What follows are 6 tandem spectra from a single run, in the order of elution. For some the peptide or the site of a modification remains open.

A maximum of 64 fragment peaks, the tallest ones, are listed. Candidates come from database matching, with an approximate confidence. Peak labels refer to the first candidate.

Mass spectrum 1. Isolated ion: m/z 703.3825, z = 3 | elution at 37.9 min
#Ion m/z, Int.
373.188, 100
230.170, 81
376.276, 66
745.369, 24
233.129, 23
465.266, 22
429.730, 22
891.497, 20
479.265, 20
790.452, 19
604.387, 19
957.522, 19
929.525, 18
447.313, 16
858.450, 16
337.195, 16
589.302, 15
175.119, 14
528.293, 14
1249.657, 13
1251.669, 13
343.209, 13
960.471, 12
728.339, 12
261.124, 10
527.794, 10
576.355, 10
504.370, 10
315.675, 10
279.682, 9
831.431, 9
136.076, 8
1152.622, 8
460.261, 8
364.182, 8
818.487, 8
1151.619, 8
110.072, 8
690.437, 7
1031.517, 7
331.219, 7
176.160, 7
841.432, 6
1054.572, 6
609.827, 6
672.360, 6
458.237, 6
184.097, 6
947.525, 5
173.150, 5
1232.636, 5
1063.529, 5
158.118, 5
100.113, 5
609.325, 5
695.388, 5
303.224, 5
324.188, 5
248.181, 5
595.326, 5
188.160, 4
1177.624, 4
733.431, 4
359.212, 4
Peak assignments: y1+ 376.276, y2+ 604.387, y3+ 733.431, y4+ 790.452, y5+ 891.497, y7+ 1151.619, b1+ 359.212, b3++ 315.675, b4+ 745.369, b4++ 373.188, b5+ 858.450, b5++ 429.730, b6+ 957.522, b6++ 479.265, b7+ 1054.572, b7++ 527.794, b8++ 609.325, b4-NH3+ 728.339, b4-H2O++ 364.182, b5-NH3+ 841.432, a1+ 331.219, a6+ 929.525, internal PY-CO 233.129, internal PY 261.124, imm Y 136.076, tag ion 230.170, b8++ iso1 609.827, y7+ iso1 1152.622
Best match: (tmt)-ERDDLVPYTGEK(succ)K(tmt)
Match confidence: 90%
Alternative assignments: none
Monoisotopic mass: 2107.1203 Da
Precursor error: +2.5 ppm
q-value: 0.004
Measured neutral mass: 2107.126 Da

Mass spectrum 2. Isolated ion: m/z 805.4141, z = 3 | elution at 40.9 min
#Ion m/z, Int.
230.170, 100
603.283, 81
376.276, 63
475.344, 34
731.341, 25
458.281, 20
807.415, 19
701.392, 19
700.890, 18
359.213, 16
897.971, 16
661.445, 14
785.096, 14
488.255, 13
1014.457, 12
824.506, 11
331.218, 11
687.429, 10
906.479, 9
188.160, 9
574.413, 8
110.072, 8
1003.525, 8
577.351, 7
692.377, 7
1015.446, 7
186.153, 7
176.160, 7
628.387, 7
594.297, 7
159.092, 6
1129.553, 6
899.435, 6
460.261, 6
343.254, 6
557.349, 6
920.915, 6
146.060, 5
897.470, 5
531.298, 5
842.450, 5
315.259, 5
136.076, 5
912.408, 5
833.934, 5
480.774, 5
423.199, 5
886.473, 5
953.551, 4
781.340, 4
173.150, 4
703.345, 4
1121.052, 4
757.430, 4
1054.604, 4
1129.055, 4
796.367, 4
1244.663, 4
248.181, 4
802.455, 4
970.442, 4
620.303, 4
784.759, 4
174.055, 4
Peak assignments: y1+ 376.276, y2+ 475.344, y3+ 574.413, y4+ 661.445, y5+ 824.506, y6+ 953.551, y7+ 1054.604, y8+ 1244.663, y9++ 700.890, y12++ 842.450, y13++ 906.479, b1+ 359.213, b2+ 488.255, b3+ 603.283, b4+ 731.341, b6+ 899.435, b7+ 1014.457, b13++ 920.915, b14++ 970.442, y9-NH3++ 692.377, y12-NH3++ 833.934, y13-H2O++ 897.470, y13-NH3++ 897.971, b13-NH3++ 912.408, a1+ 331.218, a2+ 460.261, a4+ 703.345, imm Y 136.076, imm W 159.092, tag ion 230.170, y9++ iso1 701.392
Best match: (tmt)-EEDQPADRW(kyn)TEYSVVK(tmt)
Match confidence: 90%
Alternative assignments: none
Monoisotopic mass: 2413.2167 Da
Precursor error: +1.6 ppm
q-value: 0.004
Measured neutral mass: 2413.220 Da

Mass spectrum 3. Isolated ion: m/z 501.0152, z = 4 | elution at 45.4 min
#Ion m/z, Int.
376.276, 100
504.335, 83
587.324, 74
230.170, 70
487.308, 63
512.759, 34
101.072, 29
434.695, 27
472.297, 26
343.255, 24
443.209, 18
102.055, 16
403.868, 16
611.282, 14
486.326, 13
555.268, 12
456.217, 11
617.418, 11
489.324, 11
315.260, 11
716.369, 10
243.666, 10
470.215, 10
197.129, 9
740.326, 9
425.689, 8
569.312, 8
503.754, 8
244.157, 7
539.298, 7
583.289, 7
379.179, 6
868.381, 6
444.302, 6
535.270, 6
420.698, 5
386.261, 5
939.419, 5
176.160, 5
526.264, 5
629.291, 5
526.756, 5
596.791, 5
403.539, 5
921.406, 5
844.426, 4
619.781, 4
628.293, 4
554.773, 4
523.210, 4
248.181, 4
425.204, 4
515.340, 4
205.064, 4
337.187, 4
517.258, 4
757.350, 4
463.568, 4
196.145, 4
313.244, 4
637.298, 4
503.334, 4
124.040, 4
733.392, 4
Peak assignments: y1+ 376.276, y2+ 504.335, y3+ 617.418, b1+ 343.255, b2+ 472.297, b3+ 587.324, b4+ 740.326, b5+ 868.381, b6+ 939.419, y2-H2O+ 486.326, y2-NH3+ 487.308, y2-NH3++ 244.157, b3-H2O+ 569.312, b6-H2O+ 921.406, a1+ 315.260, a2+ 444.302, internal GM(ox) 205.064, imm Q 101.072, imm E 102.055, tag ion 230.170
Best match: (tmt)-IEDEQALGM(ox)QLQK(tmt) with an aluminium ion in place of three protons (+23.958 Da); the site is not settled
Match confidence: 90%
Alternative assignments: none
Measured neutral mass: 2000.032 Da

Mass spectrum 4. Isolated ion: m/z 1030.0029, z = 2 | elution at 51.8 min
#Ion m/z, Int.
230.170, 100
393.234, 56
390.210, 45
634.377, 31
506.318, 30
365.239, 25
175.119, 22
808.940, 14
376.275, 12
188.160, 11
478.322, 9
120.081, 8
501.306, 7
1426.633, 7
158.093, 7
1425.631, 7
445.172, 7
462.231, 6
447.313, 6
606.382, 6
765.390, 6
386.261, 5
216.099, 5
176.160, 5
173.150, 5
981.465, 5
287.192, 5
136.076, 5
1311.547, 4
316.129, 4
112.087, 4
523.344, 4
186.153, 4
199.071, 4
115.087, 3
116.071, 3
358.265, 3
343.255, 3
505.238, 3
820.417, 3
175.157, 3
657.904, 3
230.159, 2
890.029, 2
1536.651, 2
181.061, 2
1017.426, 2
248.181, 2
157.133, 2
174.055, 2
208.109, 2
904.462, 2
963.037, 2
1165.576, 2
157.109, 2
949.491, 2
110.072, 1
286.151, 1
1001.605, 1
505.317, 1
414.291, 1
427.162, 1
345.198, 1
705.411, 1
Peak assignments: y1+ 175.119, y3+ 390.210, y4+ 505.238, y6+ 765.390, y8+ 981.465, y11+ 1425.631, b1+ 393.234, b2+ 506.318, b3+ 634.377, b5+ 949.491, b7+ 1165.576, y1-H2O+ 157.109, y1-NH3+ 158.093, y2-NH3+ 286.151, y10-NH3+ 1311.547, y12-NH3+ 1536.651, a1+ 365.239, a2+ 478.322, a3+ 606.382, internal SQ 216.099, internal PW(diox) 316.129, internal PW(diox)E-H2O 427.162, internal PW(diox)E 445.172, imm R-NH3 112.087, imm F 120.081, imm Y 136.076, tag ion 230.170, y11+ iso1 1426.633
Best match: (tmt)-YIQPW(diox)ESEFIDSQR
Match confidence: 90%
Alternative assignments: none
Monoisotopic mass: 2057.9897 Da
Precursor error: +0.7 ppm
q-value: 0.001
Measured neutral mass: 2057.991 Da

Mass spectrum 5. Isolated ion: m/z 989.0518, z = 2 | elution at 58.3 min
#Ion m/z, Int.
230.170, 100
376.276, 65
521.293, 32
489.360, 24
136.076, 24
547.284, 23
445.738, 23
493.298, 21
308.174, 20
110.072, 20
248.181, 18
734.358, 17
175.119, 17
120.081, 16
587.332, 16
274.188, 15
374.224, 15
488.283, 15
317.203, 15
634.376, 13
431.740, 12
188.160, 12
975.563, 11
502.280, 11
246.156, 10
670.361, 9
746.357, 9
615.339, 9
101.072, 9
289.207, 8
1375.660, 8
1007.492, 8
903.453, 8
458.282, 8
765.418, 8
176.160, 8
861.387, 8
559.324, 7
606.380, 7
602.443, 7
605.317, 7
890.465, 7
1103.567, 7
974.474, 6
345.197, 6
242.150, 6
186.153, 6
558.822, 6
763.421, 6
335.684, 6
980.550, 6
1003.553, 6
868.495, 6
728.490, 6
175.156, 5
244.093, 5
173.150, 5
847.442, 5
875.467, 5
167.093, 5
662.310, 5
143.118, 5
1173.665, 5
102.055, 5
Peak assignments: y1+ 376.276, y2+ 489.360, y3+ 602.443, y5+ 728.490, b1+ 317.203, b2+ 374.224, b3+ 521.293, b4+ 634.376, b5+ 763.421, b7+ 1007.492, b11+ 1375.660, a1+ 289.207, a3+ 493.298, a4+ 606.380, imm E 102.055, imm F 120.081, tag ion 230.170
Best match: (tmt)-SGFIEEDELGS(-h2o)ILK(tmt)
Match confidence: 80%
Alternative assignments: (tmt)-SGFIEEDE(-h2o)LGSILK(tmt) [5%]
The fragments leave the site open.
Measured neutral mass: 1976.089 Da

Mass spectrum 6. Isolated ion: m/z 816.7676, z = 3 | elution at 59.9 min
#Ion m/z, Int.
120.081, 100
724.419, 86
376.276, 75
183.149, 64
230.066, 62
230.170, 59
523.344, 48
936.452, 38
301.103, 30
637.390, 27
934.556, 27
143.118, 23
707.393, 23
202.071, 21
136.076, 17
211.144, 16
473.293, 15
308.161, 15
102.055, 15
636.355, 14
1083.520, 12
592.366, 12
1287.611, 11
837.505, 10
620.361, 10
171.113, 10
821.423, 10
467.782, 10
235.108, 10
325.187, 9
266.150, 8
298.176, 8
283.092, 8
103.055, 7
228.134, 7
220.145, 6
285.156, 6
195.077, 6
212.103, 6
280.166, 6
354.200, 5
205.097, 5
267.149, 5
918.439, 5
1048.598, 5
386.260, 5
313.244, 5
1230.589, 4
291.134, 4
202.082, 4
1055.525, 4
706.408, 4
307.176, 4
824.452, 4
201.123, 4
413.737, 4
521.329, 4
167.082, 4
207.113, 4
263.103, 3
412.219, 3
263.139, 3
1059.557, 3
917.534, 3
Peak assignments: y1+ 376.276, y2+ 523.344, y3+ 637.390, y4+ 724.419, y5+ 837.505, y6+ 934.556, y6++ 467.782, y7+ 1048.598, b4+ 821.423, b5+ 936.452, b6+ 1083.520, b7+ 1230.589, b8+ 1287.611, y3-NH3+ 620.361, y4-H2O+ 706.408, y4-NH3+ 707.393, y4-NH3++ 354.200, y6-NH3+ 917.534, b5-H2O+ 918.439, a6+ 1055.525, internal GI-CO 143.118, internal GI 171.113, internal PI-CO 183.149, internal IS 201.123, internal SN 202.082, internal FG 205.097, internal AY-CO 207.113, internal PI 211.144, internal NP 212.103, internal IN 228.134, internal AY 235.108, internal DF 263.103, internal PIS-H2O 280.166, internal GIN 285.156, internal PIS 298.176, internal INP 325.187, internal NPIS 412.219, imm E 102.055, imm F 120.081, imm Y 136.076, tag ion 230.170
Best match: (tmt)-EAYK(succ)DFFGINPISNFK(tmt)
Match confidence: 90%
Alternative assignments: none
Monoisotopic mass: 2447.2779 Da
Precursor error: +1.3 ppm
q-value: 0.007
Measured neutral mass: 2447.281 Da

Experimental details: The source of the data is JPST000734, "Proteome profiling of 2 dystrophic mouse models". This one is from Mus musculus. The sample: strain: C57BL/6 background; material: tibialis anterior muscle; health: mixed: healthy and Duchenne muscular dystrophy models; time: 16 weeks of age; multiplexed genotypes: wild type, mdx, mdx52 (3 mice each); fraction: IEF fraction 26. Protease for the digest: trypsin. Spectra from Q Exactive, fragmentation method HCD.